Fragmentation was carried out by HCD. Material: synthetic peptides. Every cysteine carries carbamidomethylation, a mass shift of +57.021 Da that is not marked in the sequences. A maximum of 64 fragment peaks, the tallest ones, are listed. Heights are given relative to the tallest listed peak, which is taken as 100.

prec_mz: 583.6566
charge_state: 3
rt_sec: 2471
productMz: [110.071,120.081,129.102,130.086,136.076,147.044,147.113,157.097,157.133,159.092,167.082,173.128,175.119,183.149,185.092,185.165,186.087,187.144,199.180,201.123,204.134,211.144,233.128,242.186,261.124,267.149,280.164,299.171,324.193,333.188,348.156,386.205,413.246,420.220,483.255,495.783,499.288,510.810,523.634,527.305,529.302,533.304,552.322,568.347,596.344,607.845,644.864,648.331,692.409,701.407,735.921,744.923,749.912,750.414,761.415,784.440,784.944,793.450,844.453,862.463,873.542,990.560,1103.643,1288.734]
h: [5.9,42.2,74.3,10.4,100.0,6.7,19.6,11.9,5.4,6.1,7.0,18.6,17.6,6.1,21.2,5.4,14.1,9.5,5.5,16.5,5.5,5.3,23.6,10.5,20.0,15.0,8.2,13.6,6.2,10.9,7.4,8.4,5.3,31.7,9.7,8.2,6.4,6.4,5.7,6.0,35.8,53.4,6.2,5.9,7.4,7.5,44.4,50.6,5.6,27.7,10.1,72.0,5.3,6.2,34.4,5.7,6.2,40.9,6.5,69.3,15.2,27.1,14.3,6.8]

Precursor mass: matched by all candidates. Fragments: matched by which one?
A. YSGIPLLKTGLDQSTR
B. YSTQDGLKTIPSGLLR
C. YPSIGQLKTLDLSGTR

It is C, YPSIGQLKTLDLSGTR. b and y ions matched: 2 for A, 2 for B and 18 for C.

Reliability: 0.99
Fragment ions: 136.076 = immonium Y, 157.097 = internal PS-28, 167.082 = internal PS-18, 173.128 = internal SI-28, 175.119 = y_1, 185.092 = internal PS, 186.087 = internal GQ, 201.123 = internal SI, 233.128 = a_2, 242.186 = internal LK, 261.124 = b_2, 299.171 = internal IGQ, 333.188 = y_3, 348.156 = b_3, 386.205 = internal SIGQ, 420.220 = y_4, 483.255 = internal PSIGQ, 495.783 = y_9^2, 529.302 = y_15^3, 533.304 = y_5, 552.322 = y_10^2, 596.344 = internal PSIGQL, 607.845 = y_11-17^2, 644.864 = y_12^2, 648.331 = y_6, 692.409 = y_13-18^2, 701.407 = y_13^2, 735.921 = y_14-18^2, 744.923 = y_14^2, 761.415 = y_7, 784.440 = y_15-18^2, 784.944 = y_15-17^2, 793.450 = y_15^2, 844.453 = y_8-18, 862.463 = y_8, 990.560 = y_9, 1103.643 = y_10, 1288.734 = y_12